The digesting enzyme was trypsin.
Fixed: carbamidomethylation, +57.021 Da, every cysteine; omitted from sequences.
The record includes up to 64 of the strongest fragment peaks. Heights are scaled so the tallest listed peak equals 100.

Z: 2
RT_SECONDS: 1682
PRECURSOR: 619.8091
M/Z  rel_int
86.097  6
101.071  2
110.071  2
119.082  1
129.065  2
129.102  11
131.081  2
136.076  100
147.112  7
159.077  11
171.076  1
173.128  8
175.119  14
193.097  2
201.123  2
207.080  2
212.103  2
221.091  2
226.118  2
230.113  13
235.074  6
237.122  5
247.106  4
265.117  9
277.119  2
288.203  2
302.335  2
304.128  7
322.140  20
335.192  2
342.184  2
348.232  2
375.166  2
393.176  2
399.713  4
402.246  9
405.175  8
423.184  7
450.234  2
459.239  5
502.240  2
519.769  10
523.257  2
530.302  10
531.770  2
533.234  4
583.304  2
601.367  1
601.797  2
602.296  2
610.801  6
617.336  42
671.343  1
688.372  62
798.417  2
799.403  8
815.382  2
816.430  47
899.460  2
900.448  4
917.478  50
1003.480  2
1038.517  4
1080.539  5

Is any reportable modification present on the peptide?
No, none to report.

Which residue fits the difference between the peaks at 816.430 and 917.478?
The observed gap, 101.048, agrees with the residue mass of threonine (T), 101.048.

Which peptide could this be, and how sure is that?
TGYTQASQNIR (99%)

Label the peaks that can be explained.
86.10 [L/I immonium], 101.07 [Q immonium], 131.08 [a2], 136.08 [Y immonium], 159.08 [b2], 175.12 [y1], 193.10 [int(GY-CO)], 212.10 [int(TQ-H2O)], 221.09 [int(GY)], 230.11 [int(TQ)], 237.12 [int(YT-CO)], 247.11 [int(YT-H2O)], 265.12 [int(YT)], 288.20 [y2], 304.13 [b3-H2O], 322.14 [b3], 375.17 [int(YTQ-H2O)], 393.18 [int(YTQ)], 399.71 [y7-H2O^2], 402.25 [y3], 405.18 [b4-H2O], 423.18 [b4], 450.23 [y8-H2O^2], 459.24 [y8^2], 530.30 [y4], 531.77 [y9-H2O^2], 533.23 [b5-H2O], 610.80 [parent-H2O^2], 617.34 [y5], 671.34 [y6-NH3], 688.37 [y6], 798.42 [y7-H2O], 799.40 [y7-NH3], 816.43 [y7], 899.46 [y8-H2O], 900.45 [y8-NH3], 917.48 [y8], 1080.54 [y9]

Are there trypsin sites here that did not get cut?
No missed cleavages.